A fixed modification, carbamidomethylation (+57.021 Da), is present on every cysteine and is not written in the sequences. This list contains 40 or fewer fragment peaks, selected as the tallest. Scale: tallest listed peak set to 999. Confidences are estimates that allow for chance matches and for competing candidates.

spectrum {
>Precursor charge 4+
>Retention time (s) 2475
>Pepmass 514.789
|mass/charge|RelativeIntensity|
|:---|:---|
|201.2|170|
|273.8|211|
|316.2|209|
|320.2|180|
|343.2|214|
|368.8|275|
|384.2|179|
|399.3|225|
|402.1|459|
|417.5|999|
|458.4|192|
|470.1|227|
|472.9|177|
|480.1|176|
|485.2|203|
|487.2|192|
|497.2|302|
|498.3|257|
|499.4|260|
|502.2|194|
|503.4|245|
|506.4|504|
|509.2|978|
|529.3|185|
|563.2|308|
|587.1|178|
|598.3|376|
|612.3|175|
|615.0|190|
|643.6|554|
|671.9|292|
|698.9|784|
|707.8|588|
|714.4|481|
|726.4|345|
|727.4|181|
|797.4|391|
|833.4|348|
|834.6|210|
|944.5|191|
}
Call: KRYDPSYSLIPPHLTLR
How sure: secure, 99%
Modified residues: none
Monoisotopic mass: 2055.1265 Da
Matched intensity: 32%
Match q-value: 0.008
Neutral mass: 2055.127 Da
Ion assignments:
320.2 y5++
368.8 y6++
417.5 y7++
499.4 b8++
502.2 y4
563.2 b4
612.3 b10++
643.6 y16+++
698.9 y12++
833.4 y7

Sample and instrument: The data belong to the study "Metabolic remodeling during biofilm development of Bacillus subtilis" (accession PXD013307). The sample analysed here came from Bacillus subtilis subsp. subtilis NCIB 3610 = ATCC 6051 = DSM 10. The sample: strain: NCIB 3610; material: pellicle biofilm cells; time: 28 h. For digestion, trypsin was used. Tandem mass spectra were obtained by HCD. Low-resolution MS/MS; allow 0.5 m/z on fragment masses.